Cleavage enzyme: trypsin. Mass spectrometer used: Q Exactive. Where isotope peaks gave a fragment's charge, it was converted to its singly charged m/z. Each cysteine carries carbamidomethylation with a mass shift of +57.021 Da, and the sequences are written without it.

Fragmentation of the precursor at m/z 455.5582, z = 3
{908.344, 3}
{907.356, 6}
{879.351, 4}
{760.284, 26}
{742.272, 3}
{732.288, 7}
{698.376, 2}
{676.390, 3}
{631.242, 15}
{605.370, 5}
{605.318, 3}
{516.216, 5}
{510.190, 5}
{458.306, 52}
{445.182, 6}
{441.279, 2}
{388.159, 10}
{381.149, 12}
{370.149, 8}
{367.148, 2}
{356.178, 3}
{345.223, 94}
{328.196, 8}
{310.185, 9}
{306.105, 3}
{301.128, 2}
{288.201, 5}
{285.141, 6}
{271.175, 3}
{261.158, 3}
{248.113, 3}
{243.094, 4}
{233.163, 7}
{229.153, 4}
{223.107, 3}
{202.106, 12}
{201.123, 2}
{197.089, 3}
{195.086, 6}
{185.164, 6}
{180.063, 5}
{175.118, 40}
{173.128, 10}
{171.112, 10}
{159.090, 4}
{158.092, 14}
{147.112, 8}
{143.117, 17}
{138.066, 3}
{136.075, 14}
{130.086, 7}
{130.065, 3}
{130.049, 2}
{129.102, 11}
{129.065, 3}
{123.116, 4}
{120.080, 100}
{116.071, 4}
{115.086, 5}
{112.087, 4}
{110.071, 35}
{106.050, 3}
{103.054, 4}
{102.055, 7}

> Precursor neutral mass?
Applying (m/z − 1.00728) × 3 yields 1363.653 Da.

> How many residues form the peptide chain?
12 residues long.

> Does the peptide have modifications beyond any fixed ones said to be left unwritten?
No reportable modification.

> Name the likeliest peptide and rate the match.
* SYHGADEFIGLR (0.99)

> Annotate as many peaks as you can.
y1 +R (175.12); y2 +L (288.20); y3 +G (345.22); y4 +I (458.31); y5 +F (605.37); b3 +SYH (388.16); b4 +G (445.18); b5 +A (516.22); b6 +D (631.24); b7 +E (760.28); b8 +F (907.36); y1-NH3 (158.09); y2-NH3 (271.18); y3-NH3 (328.20); y4-NH3 (441.28); b3-H2O (370.15); b7-H2O (742.27); a2 (223.11); a7 (732.29); internal GA (129.07); internal IG-CO (143.12); internal IG (171.11); internal HG (195.09); internal FI-CO (233.16); internal FI (261.16); internal YH (301.13); internal HGAD (381.15); Imm-E (102.06); Imm-H (110.07); Imm-R-NH3 (112.09); Imm-F (120.08); Imm-Y (136.08)